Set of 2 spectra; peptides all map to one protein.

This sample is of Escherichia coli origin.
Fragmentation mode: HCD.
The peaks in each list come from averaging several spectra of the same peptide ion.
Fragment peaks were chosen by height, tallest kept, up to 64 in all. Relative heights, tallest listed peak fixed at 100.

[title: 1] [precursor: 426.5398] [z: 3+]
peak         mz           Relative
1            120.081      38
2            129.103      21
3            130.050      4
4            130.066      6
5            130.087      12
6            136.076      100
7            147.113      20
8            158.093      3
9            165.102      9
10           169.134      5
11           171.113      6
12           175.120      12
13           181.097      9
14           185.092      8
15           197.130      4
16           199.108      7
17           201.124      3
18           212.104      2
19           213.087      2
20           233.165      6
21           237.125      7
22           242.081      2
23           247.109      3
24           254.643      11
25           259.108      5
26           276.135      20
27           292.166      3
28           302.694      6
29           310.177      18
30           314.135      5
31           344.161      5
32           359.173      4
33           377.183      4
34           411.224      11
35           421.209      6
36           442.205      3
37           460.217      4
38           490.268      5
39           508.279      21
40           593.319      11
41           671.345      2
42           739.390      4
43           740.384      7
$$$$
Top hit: FQTTEYPTYK [0.99]
Marked peaks:
- imm. F, 120.08
- y1-H2O, 129.10
- y1-NH3, 130.09
- imm. Y, 136.08
- y1, 147.11
- internal PT-CO, 171.11
- internal PT-H2O, 181.10
- internal PT, 199.11
- y4(2+), 254.64
- b2-NH3, 259.11
- b2, 276.14
- y2-H2O, 292.17
- y2, 310.18
- b3-H2O, 359.17
- b3, 377.18
- y3, 411.22
- b4-H2O, 460.22
- y4-H2O, 490.27
- y4, 508.28
- y5, 671.35

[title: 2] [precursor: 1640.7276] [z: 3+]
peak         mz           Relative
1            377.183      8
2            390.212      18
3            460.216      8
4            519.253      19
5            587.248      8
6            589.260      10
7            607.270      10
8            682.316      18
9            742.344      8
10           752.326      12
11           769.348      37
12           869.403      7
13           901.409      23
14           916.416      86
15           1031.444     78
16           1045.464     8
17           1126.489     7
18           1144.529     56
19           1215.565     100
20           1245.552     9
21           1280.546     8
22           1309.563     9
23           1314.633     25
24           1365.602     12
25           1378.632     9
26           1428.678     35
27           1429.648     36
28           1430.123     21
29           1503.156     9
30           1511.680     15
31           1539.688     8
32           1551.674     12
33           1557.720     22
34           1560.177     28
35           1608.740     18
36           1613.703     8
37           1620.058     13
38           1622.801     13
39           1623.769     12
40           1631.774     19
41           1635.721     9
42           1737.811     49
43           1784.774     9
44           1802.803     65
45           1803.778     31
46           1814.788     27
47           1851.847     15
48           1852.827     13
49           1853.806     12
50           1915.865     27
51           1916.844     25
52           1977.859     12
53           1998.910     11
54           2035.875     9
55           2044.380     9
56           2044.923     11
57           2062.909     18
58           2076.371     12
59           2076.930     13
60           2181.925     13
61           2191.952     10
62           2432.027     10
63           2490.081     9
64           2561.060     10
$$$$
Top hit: FQTTEYPTYKHDTSDYGFSYGAGLQFNPM(+15.99)ENVALDFSYEQSR [0.99]
Marked peaks:
- b3, 377.18
- y3, 390.21
- b4-H2O, 460.22
- y4, 519.25
- internal PM(+15.99)ENV, 587.25
- b5-H2O, 589.26
- b5, 607.27
- y5, 682.32
- internal PTYKHD, 742.34
- b6-H2O, 752.33
- y6, 769.35
- y15-CH4SO(2+), 869.40
- y15(2+), 901.41
- y7, 916.42
- y8, 1031.44
- y9, 1144.53
- y10, 1215.57
- b22(2+), 1280.55
- y11, 1314.63
- b24(2+), 1365.60
- b11-H2O, 1378.63
- y12, 1428.68
- b26(2+), 1503.16
- b12, 1511.68
- b27-NH3(2+), 1551.67
- y13, 1557.72
- b27(2+), 1560.18
- y15-CH4SO, 1737.81
- y15-NH3, 1784.77
- b31(2+), 1803.78
- b15, 1814.79
- y16-CH4SO, 1851.85
- y16-CH4SO M+1, 1852.83
- y16-CH4SO M+2, 1853.81
- y16, 1915.87
- y16 M+1, 1916.84
- b16, 1977.86
- y17-CH4SO, 1998.91
- y17-H2O, 2044.92
- y17, 2062.91
- b18, 2181.93
- b20, 2432.03

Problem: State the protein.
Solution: Outer membrane protein X (ompX, P0A917).

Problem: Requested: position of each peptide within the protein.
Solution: FQTTEYPTYK (113-122), FQTTEYPTYKHDTSDYGFSYGAGLQFNPMENVALDFSYEQSR (113-154).

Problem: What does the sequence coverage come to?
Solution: 25% of the protein: 42 of 171 residues.